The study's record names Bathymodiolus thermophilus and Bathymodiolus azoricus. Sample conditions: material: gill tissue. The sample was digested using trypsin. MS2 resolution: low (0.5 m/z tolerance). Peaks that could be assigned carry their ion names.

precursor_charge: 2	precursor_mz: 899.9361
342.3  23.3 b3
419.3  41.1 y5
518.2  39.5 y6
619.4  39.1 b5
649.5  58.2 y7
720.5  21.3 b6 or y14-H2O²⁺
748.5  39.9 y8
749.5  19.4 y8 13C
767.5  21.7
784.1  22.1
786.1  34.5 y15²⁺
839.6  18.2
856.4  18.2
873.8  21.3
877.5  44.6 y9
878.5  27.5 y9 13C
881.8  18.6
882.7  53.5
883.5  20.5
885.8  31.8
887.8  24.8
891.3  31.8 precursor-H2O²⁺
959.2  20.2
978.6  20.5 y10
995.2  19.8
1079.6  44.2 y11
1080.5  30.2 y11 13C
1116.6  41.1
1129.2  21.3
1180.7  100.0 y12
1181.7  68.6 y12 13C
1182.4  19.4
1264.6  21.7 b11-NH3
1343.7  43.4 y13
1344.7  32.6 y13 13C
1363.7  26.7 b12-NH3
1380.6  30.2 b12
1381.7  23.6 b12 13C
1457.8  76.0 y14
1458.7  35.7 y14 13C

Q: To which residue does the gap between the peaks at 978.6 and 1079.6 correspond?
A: The gap equals 101.0 and corresponds to threonine (T), which has a residue mass of 101.0.

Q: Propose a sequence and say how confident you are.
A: NNLNYTTTEVMVSAGGK
Conf.: very high
Also possible: none

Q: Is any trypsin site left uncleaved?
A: Zero.